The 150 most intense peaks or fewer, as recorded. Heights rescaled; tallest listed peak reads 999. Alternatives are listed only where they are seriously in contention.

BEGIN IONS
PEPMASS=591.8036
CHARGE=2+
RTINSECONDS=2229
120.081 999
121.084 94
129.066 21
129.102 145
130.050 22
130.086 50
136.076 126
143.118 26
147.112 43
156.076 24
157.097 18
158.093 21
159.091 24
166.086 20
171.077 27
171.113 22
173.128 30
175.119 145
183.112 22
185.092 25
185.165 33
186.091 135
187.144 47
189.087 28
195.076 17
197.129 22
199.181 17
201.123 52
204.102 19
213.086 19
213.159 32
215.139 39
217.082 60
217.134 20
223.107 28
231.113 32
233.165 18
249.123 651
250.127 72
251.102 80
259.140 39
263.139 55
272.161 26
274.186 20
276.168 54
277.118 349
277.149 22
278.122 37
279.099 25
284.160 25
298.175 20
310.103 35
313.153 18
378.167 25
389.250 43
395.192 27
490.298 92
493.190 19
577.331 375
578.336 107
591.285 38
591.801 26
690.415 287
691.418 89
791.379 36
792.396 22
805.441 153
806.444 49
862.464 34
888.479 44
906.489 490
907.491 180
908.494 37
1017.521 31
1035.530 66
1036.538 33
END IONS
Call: FETDISTLTR, probability 0.99
PTMs: none
Matched intensity: 78%
Cleavages seen: 9 of 9
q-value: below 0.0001
Protein: Fructose-1,6-bisphosphatase 1 (Fbp1, Q9QXD6)
Protein's organism: Mus musculus
Neutral mass: 1181.593 Da
Stretches of unproven order: none
Peak annotations:
mz,ion
175.119,y(1)
276.168,y(2)
389.250,y(3)
490.298,y(4)
577.331,y(5)
690.415,y(6)
805.441,y(7)
906.489,y(8)
1035.530,y(9)
277.118,b(2)
378.167,b(3)
493.190,b(4)
158.093,y(1)-NH3
259.140,y(2)-NH3
888.479,y(8)-H2O
1017.521,y(9)-H2O
249.123,a(2)
591.801,p++
171.077,ST-H2O internal
173.128,IS-CO internal
183.112,IS-H2O internal
187.144,TL-CO internal
189.087,ST internal
197.129,TL-H2O internal
201.123,IS internal
215.139,TL internal
217.082,TD internal
120.081,immonium F
121.084,immonium F isotope
250.127,a(2) isotope
278.122,b(2) isotope
578.336,y(5) isotope
691.418,y(6) isotope
806.444,y(7) isotope
907.491,y(8) isotope
908.494,y(8) 2nd isotope
1036.538,y(9) isotope

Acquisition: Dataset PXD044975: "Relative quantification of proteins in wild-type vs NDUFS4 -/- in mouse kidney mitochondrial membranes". Organism of origin: Mus musculus. The study examines how loss of complex I subunit NDUFS4, in a mouse model of Leigh syndrome, affects complex I structure, assembly and function. This dataset gives label-free relative quantification of proteins in kidney mitochondrial membranes from wild-type and ndufs4 knockout littermates, with repeated injections of one sample per genotype. Sample conditions: material: kidney mitochondrial membranes; genotype: Ndufs4 knockout (-/-); health: Leigh syndrome model; time: age 4-5 weeks. Protease: trypsin. The instrument was Q Exactive HF, and the fragmentation method was HCD.